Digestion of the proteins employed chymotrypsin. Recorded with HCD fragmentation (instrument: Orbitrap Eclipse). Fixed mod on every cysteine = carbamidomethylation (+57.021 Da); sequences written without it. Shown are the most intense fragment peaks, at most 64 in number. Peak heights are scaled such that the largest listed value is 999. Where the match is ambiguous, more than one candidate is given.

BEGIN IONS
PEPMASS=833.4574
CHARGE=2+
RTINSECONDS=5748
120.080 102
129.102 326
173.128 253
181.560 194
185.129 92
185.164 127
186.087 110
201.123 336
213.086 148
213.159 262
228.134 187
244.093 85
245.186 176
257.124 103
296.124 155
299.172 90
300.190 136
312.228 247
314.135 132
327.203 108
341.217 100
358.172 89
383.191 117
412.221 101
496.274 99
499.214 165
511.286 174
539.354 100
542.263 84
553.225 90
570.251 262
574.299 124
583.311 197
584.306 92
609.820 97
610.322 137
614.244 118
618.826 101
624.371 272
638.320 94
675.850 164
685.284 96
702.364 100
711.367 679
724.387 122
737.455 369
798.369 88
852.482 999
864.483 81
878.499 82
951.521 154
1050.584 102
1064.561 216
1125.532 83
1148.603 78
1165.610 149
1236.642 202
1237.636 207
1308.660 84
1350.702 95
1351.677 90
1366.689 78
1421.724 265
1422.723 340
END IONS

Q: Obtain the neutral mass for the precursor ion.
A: Computed: 1664.900 Da. Method: (m/z − 1.00728) × 2.

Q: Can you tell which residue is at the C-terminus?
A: L/I (leucine or isoleucine).

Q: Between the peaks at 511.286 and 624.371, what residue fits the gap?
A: The residue matching the gap of 113.085 is leucine or isoleucine (L/I), residue mass 113.084.

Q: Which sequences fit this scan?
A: KPADVILDPDTANAIL
Match confidence: 99%

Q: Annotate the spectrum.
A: 245.186 [y2] | 412.221 [b4] | 511.286 [b5] | 624.371 [b6] | 737.455 [b7] | 852.482 [b8] | 1064.561 [b10] | 1165.610 [b11] | 583.311 [b11^2] | 1236.642 [b12] | 618.826 [b12^2] | 675.850 [b13^2] | 1421.724 [b14] | 711.367 [b14^2] | 574.299 [b11-H2O^2] | 609.820 [b12-H2O^2] | 702.364 [b14-H2O^2] | 185.129 [int(AI)] | 185.164 [int(VI-CO)] | 186.087 [int(AN)] | 213.086 [int(DP)] | 213.159 [int(VI)] | 257.124 [int(ANA)] | 296.124 [int(PDT-H2O)] | 299.172 [int(NAI)] | 314.135 [int(PDT)] | 358.172 [int(TANA)] | 383.191 [int(PADV)] | 496.274 [int(PADVI)] | 499.214 [int(PDTAN)] | 570.251 [int(PDTANA)] | 610.322 [b12-H2O^2 13C] | 1237.636 [b12 13C] | 1422.723 [b14 13C]

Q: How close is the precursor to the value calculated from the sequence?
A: Referenced to the computed m/z of 833.4565, the error is +1.0 ppm.

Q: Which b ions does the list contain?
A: b4, b5, b6, b7, b8, b10, b11, b12, b13 and b14.